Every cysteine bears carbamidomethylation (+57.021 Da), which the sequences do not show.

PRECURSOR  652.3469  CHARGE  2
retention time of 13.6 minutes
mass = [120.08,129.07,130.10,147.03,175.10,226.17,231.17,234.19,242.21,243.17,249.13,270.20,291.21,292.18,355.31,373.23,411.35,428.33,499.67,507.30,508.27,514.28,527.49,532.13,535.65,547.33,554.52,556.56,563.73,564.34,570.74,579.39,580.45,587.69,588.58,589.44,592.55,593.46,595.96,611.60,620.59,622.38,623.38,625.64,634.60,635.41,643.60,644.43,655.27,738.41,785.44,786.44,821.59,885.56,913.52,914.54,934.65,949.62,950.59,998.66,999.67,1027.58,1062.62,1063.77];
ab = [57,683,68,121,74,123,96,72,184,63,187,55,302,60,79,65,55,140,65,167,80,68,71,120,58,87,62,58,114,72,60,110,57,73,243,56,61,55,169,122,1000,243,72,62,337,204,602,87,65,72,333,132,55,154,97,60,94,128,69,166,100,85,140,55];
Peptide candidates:
1. LKIM[Oxidation]M[Oxidation]QVHGSK | very high
Formula: C55H98N16O16S2
Matched intensity: 40%
Cleavages seen: 8 of 10
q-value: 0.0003
Order not fixed by the main ion series: Q6-V7
Fragment ions: 234.19 = y2+; 291.21 = y3+; 428.33 = y4+; 655.27 = y6+; 949.62 = y8+; 1062.62 = y9+; 532.13 = y9++; 595.96 = y10++; 242.21 = b2+; 355.31 = b3+; 507.30 = b8++; 579.39 = b10++; 129.07 = y1-H2O+; 411.35 = y4-NH3+; 785.44 = y7-NH3+; 643.60 = precursor-H2O++; 786.44 = y7-NH3+ 13C; 950.59 = y8+ 13C; 1063.77 = y9+ 13C

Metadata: The protein sample was treated with trypsin for digestion. Data were collected on Orbitrap Eclipse. Expect fragment mass errors of up to 0.5 m/z.